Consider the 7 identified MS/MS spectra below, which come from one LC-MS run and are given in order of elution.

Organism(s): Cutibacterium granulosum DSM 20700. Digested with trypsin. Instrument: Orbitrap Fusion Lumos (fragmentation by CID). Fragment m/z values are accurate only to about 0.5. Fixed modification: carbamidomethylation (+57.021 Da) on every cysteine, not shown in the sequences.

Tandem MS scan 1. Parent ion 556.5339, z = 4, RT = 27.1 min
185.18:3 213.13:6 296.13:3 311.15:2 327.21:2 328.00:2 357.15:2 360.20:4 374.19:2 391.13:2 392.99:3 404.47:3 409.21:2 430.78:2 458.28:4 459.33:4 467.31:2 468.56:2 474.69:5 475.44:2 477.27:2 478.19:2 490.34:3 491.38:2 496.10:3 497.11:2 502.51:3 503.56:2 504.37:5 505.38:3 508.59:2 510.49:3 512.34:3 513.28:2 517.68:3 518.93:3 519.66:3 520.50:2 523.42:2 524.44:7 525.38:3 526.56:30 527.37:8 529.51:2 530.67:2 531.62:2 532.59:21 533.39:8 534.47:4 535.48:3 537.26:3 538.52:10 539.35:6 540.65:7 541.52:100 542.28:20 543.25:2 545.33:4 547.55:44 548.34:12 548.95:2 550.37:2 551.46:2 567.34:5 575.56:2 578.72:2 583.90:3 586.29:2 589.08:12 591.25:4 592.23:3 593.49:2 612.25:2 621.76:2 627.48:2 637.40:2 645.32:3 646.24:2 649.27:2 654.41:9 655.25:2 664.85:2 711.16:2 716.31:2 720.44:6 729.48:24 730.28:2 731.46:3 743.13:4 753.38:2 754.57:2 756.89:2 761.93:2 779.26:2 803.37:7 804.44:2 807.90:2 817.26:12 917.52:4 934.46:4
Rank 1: RSM[+15.9949]VTPDMIGHTIGVHDGRK
Confidence: very strong, 98%
Modifications: oxidation on M3 | Formula: C92H155N31O29S2 | Monoisotopic mass: 2222.1048 Da
Fragment assignments: {"y3": 360.20, "y11^2+": 589.08, "y15^2+": 817.26, "b4": 490.34, "b5": 591.25, "b7": 803.37, "b8": 934.46, "b7 M+1": 804.44}

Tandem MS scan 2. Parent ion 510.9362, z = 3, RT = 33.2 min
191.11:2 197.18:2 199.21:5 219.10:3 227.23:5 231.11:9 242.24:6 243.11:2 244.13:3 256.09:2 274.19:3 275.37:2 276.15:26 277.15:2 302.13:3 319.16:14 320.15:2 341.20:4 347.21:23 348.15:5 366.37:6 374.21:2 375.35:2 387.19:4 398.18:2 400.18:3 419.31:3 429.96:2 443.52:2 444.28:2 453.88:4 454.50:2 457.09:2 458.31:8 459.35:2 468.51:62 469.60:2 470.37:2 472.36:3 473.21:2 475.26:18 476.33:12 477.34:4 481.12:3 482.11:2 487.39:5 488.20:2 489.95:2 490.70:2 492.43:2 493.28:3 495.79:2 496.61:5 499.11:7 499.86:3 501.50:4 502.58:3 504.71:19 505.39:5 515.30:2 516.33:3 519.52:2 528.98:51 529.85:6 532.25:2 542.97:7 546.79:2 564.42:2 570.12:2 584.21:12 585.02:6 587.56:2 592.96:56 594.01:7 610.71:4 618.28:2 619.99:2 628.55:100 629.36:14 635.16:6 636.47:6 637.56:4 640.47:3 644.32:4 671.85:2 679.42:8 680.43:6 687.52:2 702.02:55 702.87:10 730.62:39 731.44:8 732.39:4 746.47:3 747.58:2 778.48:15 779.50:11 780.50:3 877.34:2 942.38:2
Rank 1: AGFAQPVELEDARK
Confidence: very strong, 99%
Modifications: none | Formula: C67H107N19O22 | Monoisotopic mass: 1529.7838 Da
Fragment assignments: {"y3": 374.21, "y9^2+": 528.98, "y10^2+": 592.96, "y11^2+": 628.55, "y12^2+": 702.02, "y12^3+": 468.51, "y13^2+": 730.62, "b3": 276.15, "b4": 347.21, "b5": 475.26, "b5-NH3": 458.31, "a4": 319.16, "y10-H2O^2+ or y10-NH3^2+": 584.21, "b5-NH3 M+1": 459.35}

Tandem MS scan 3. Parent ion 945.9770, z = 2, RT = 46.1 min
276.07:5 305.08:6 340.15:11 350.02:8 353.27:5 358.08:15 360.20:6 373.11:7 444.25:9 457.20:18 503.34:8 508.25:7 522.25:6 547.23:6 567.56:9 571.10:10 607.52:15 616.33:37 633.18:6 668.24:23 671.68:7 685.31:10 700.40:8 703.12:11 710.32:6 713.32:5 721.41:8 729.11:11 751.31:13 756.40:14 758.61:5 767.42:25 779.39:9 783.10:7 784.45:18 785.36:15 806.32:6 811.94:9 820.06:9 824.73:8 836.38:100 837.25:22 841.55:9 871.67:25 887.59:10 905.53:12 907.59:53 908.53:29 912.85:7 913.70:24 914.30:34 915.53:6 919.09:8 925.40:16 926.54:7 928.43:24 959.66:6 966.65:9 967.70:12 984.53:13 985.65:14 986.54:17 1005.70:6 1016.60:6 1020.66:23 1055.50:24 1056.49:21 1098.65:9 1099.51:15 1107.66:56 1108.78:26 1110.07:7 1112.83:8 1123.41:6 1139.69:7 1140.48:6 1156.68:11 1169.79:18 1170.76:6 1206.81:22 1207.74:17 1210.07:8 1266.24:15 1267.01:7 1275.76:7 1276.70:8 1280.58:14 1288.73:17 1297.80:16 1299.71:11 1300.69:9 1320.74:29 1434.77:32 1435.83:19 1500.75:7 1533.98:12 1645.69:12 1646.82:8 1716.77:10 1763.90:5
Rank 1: YGHVNNVSLAGYLQEAR
Confidence: very strong, 99%
Modifications: none | Formula: C83H127N25O26 | Monoisotopic mass: 1889.9384 Da
Fragment assignments: {"y4": 503.34, "y5": 616.33, "y6": 779.39, "y7": 836.38, "y8": 907.59, "y9": 1020.66, "y10": 1107.66, "y11": 1206.81, "y12": 1320.74, "y13": 1434.77, "y14": 1533.98, "b3": 358.08, "b4": 457.20, "b5": 571.10, "b6": 685.31, "b7": 784.45, "b9": 984.53, "b10": 1055.50, "b12": 1275.76, "b15": 1645.69, "b16": 1716.77, "y14-H2O^2+": 758.61, "b3-H2O": 340.15, "b6-NH3": 668.24, "b9-H2O": 966.65, "a7": 756.40, "b7-NH3 or y14^2+": 767.42, "y7 M+1": 837.25, "y8 M+1": 908.53, "y10 M+1": 1108.78, "y11 M+1": 1207.74, "y13 M+1": 1435.83, "b15 M+1": 1646.82}

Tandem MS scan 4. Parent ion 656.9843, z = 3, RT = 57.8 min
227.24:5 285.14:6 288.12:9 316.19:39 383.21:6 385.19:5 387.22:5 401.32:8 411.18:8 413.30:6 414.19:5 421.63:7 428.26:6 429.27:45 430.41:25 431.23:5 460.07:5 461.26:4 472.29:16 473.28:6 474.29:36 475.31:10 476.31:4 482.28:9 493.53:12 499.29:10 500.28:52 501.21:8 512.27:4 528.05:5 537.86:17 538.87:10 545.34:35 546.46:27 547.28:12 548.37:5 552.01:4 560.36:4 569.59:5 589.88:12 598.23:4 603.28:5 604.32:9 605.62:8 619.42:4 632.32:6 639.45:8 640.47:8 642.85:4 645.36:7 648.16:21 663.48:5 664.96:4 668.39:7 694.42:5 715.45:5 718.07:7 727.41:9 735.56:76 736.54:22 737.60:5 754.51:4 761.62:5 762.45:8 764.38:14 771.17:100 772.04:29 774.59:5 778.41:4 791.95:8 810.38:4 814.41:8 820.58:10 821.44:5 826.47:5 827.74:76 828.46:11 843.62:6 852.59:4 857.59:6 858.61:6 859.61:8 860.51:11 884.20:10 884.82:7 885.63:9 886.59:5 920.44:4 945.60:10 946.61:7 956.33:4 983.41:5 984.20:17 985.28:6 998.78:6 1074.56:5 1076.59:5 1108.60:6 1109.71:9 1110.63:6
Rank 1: SDILAYTMPGFATTDHTK
Confidence: very strong, 99%
Modifications: none | Formula: C87H133N21O29S | Monoisotopic mass: 1967.9299 Da
Fragment assignments: {"y3": 385.19, "y8": 920.44, "y10": 1074.56, "y10^2+": 537.86, "y11^2+": 603.28, "y14^2+": 771.17, "y15^2+": 827.74, "y16^2+": 884.20, "b3": 316.19, "b4": 429.27, "b6": 663.48, "b7": 764.38, "a3": 288.12, "a5": 472.29, "b5-H2O or y4-H2O": 482.28, "y4 or b5": 500.28, "b11-H2O^2+ or y16^3+": 589.88, "y13^2+ or b14^2+": 735.56}

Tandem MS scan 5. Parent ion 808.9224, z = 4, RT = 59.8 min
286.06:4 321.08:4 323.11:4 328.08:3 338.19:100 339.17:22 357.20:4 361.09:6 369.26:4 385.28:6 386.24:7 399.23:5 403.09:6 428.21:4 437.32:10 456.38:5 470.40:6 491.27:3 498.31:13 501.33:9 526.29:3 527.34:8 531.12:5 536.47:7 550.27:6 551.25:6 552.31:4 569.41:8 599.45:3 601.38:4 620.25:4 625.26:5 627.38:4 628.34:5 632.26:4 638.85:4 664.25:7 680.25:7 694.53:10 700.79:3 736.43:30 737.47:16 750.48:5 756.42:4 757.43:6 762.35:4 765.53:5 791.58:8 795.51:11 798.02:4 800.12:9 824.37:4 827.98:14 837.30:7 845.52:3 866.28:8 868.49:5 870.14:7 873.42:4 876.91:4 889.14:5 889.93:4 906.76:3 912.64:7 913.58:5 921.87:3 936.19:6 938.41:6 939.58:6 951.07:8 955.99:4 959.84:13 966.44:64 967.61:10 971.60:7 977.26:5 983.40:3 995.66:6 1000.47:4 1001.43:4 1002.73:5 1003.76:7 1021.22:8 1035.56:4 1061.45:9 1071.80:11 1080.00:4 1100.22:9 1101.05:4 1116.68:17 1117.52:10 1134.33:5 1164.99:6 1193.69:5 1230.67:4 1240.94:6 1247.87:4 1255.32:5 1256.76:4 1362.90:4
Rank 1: ATLVIAGKPDPEVAHLFDELDKHPSVDYR
Confidence: very strong, 99%
Modifications: none | Formula: C146H226N38O45 | Monoisotopic mass: 3231.6564 Da
Fragment assignments: {"y2": 338.19, "y6": 736.43, "y7": 873.42, "y7^2+": 437.32, "y8^2+": 501.33, "y16^2+": 971.60, "b4": 385.28, "b5": 498.31, "b6": 569.41, "b10": 966.44, "b21^2+ or y9": 1116.68, "b10 M+1": 967.61}

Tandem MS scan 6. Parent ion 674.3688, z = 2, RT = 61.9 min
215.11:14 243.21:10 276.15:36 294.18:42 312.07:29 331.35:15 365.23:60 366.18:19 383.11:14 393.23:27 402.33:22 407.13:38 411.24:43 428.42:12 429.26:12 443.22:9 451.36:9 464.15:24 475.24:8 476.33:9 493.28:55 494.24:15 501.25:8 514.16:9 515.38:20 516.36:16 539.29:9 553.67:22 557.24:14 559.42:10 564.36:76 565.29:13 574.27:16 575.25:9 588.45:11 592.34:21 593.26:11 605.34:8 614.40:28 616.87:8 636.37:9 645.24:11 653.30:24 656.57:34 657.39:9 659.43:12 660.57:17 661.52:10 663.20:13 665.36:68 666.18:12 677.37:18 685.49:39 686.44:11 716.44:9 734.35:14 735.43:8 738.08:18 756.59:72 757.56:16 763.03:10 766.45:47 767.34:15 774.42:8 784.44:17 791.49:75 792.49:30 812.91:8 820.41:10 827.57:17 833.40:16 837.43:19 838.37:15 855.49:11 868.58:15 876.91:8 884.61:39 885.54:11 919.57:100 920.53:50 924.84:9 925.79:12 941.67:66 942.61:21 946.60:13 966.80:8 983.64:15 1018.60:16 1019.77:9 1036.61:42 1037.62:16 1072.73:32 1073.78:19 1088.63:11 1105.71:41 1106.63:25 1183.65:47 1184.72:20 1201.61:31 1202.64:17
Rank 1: ELSVQNLAQAFK
Confidence: very strong, 99%
Modifications: none | Formula: C60H98N16O19 | Monoisotopic mass: 1346.7194 Da
Fragment assignments: {"y2": 294.18, "y3": 365.23, "y4": 493.28, "y5": 564.36, "y6": 677.37, "y7": 791.49, "y8": 919.57, "y9": 1018.60, "y10": 1105.71, "b2": 243.21, "b4": 429.26, "b5": 557.24, "b7": 784.44, "b8": 855.49, "b9": 983.64, "b11": 1201.61, "y2-H2O": 276.15, "y7-NH3": 774.42, "y10-NH3": 1088.63, "b4-H2O": 411.24, "b5-H2O": 539.29, "b7-H2O": 766.45, "b8-H2O": 837.43, "b10-H2O": 1036.61, "b11-H2O": 1183.65, "a2": 215.11, "parent-H2O^2+": 665.36, "y3 M+1": 366.18, "y4 M+1": 494.24, "y5 M+1": 565.29, "b7-H2O M+1": 767.34, "y7 M+1": 792.49, "y8 M+1": 920.53, "y9 M+1": 1019.77, "b10-H2O M+1": 1037.62, "y10 M+1": 1106.63, "b11-H2O M+1": 1184.72, "b11 M+1": 1202.64}

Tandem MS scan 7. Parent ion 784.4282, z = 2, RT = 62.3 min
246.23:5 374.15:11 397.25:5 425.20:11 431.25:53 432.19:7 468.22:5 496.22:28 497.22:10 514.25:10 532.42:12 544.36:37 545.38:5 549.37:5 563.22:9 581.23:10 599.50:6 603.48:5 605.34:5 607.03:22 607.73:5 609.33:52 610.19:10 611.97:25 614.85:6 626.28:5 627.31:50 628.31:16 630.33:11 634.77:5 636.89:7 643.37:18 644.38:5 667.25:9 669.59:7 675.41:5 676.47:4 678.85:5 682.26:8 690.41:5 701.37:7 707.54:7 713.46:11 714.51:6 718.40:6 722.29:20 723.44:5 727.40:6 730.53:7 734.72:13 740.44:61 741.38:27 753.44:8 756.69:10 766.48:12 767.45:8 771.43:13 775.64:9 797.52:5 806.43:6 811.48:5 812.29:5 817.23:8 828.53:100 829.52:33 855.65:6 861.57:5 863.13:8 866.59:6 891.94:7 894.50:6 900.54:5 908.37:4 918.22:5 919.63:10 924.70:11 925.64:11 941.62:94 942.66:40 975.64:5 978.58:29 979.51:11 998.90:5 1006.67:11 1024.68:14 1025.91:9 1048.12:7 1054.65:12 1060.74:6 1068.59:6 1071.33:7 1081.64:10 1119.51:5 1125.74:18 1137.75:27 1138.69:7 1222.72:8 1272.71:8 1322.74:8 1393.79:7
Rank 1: ETDPAILGQVLGQAR
Confidence: very strong, 99%
Modifications: none | Formula: C67H114N20O23 | Monoisotopic mass: 1566.8366 Da
Fragment assignments: {"y2": 246.23, "y3": 374.15, "y4": 431.25, "y5": 544.36, "y6": 643.37, "y7": 771.43, "y8": 828.53, "y9": 941.62, "y10": 1054.65, "y11": 1125.74, "y12": 1222.72, "y12^2+": 611.97, "y13^2+": 669.59, "b5": 514.25, "b6": 627.31, "b7": 740.44, "b8": 797.52, "b10": 1024.68, "b11": 1137.75, "b13": 1322.74, "b14": 1393.79, "y7-H2O": 753.44, "y8-NH3": 811.48, "b4-H2O": 425.20, "b5-H2O": 496.22, "b6-H2O": 609.33, "parent-H2O^2+": 775.64, "y4 M+1": 432.19, "b5-H2O M+1": 497.22, "y5 M+1": 545.38, "b6-H2O M+1": 610.19, "b6 M+1": 628.31, "y6 M+1": 644.38, "b7 M+1": 741.38, "y8 M+1": 829.52, "y9 M+1": 942.66, "b11 M+1": 1138.69}